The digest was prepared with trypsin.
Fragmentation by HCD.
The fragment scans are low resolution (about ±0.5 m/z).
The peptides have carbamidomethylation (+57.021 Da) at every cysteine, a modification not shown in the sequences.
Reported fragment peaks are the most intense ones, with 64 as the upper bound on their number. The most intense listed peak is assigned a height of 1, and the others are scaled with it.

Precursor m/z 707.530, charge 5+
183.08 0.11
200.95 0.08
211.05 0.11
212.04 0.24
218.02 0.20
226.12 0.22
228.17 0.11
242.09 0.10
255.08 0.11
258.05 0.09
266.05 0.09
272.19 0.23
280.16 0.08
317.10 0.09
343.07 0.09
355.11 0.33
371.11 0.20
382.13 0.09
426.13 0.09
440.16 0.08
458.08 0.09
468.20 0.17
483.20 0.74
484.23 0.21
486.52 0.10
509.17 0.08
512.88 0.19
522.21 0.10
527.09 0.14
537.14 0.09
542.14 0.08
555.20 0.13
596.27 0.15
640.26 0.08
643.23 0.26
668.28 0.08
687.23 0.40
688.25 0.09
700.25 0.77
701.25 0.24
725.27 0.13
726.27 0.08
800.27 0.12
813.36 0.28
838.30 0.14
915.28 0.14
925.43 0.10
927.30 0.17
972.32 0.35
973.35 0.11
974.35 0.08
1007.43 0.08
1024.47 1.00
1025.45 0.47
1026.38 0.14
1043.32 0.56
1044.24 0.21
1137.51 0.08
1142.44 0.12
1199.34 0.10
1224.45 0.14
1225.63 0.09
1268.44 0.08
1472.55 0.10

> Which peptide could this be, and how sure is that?
HQCTCIDGAVGCIPLCPQELSLPNLGCPNPR (prob. 0.99)

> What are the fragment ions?
272.19 → y2
483.20 → y4
242.09 → y4²⁺
643.23 → y5
700.25 → y6
813.36 → y7
927.30 → y8
1024.47 → y9
512.88 → y9²⁺
1137.51 → y10
1224.45 → y11
266.05 → b2
426.13 → b3
527.09 → b4
687.23 → b5
800.27 → b6
915.28 → b7
458.08 → b7²⁺
972.32 → b8
1043.32 → b9
522.21 → b9²⁺
1142.44 → b10
1472.55 → b13
1007.43 → y9-NH3
509.17 → b4-H2O
1199.34 → b11 or b21²⁺
484.23 → y4+i
688.25 → b5+i
701.25 → y6+i
973.35 → b8+i
1025.45 → y9+i
1044.24 → b9+i
1225.63 → y11+i